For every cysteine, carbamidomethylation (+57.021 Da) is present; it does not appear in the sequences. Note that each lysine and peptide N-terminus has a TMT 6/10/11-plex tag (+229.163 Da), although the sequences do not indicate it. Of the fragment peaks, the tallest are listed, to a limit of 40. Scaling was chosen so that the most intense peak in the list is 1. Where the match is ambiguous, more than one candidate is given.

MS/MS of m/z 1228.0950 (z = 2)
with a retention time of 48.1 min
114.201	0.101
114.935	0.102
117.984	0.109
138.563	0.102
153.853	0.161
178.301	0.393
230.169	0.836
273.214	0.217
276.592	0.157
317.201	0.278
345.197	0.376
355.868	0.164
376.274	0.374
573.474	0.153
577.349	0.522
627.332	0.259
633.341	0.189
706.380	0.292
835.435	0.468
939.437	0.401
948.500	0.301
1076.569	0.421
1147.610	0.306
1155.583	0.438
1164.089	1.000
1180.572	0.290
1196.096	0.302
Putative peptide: DM(+15.99)AQM(+15.99)NDLQAQIEESNK
Est. probability: 0.90
Mods: oxidation on M2 and oxidation on M5; Chemical formula: C94[13C]8H169N25[15N]2O38S2; Theoretical neutral mass: 2454.1772 Da; Error: -0.7 ppm; Share of listed intensity explained: 48%; Cleavages seen: 7 of 16; From protein: Unconventional myosin-XVIIIa (Myo18a, Q9JMH9); Protein positions: 1768-1784; Protein's organism: Mus musculus; Order not shown by the fragments: M2-Q9, Q11-I12, S15-N16
Fragment ions: 230.169: intact tag; 317.201: a1; 345.197: b1; 376.274: y1; 577.349: y3; 706.380: y4; 835.435: y5; 1076.569: y7; 1147.610: y8; 1196.096: p-CH4SO^2

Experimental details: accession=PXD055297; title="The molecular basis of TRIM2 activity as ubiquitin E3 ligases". The study covers Homo sapiens and Mus musculus. Sample conditions: method: TMT isobaric labelling, high pH reversed-phase fractionation, nanoLC-MS/MS DDA; fraction: fraction 7. Digestion of the proteins employed trypsin. Fragmentation was carried out by HCD.